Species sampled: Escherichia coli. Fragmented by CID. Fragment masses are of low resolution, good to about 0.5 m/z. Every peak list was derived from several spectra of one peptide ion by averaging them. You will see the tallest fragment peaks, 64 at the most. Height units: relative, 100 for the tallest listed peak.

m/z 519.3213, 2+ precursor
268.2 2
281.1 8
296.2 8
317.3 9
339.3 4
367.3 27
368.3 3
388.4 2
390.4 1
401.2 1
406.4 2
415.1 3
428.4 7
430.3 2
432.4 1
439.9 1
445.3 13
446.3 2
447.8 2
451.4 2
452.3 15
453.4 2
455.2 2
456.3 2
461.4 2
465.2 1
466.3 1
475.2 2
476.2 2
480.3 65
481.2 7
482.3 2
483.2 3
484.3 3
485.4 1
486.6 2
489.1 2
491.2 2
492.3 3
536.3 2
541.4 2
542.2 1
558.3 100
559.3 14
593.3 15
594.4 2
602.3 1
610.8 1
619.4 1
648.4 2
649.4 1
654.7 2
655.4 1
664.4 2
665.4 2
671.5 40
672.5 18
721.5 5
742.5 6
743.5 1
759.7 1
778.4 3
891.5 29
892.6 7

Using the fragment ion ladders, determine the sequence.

The precursor has m/z 519.3213 and charge 2+, which gives a neutral mass of 1036.628 Da.

y ions in order from the C-terminus, measured from water plus a proton (19.018):
y? 317.3: +298.3 = residues left unassigned
y? 445.3: +128.0 = K/Q
y? 558.3: +113.0 = L/I
y? 671.5: +113.2 = L/I
y? 742.5: +71.0 = A
Last y -> MH+ (whole peptide): 295.1 = residues left unassigned

b series | from N-terminus | start H+ (1.007):
b? 296.2: +295.2 = residues left unassigned
b? 367.3: +71.1 = A
b? 480.3: +113.0 = L/I
b? 593.3: +113.0 = L/I
b? 721.5: +128.2 = K/Q
b? 778.4: +56.9 = G
b? 891.5: +113.1 = L/I
Subtracting water and the last b ion from MH+: 128.1 = K/Q

From these steps alone: [gap 295.2]ALL(K/Q)GL(K/Q). Any L could be I.

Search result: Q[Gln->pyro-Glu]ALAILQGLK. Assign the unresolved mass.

Gap 295.2 -> Q[Gln->pyro-Glu]AL (295.153)
Calculated mass 1036.628 Da; observed 1036.628 Da.

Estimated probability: 99%
Fragment matches:
b3 296.2
y3 317.3
a4 339.3
b4 367.3
b4 iso1 368.3
y4 445.3
y4 iso1 446.3
a5 452.3
b5 480.3
b5 iso1 481.2
y5-NH3 541.4
y5 558.3
y5 iso1 559.3
b6 593.3
b6 iso1 594.4
y6 671.5
y6 iso1 672.5
b7 721.5
y7 742.5
y7 iso1 743.5
b8 778.4
b9 891.5
b9 iso1 892.6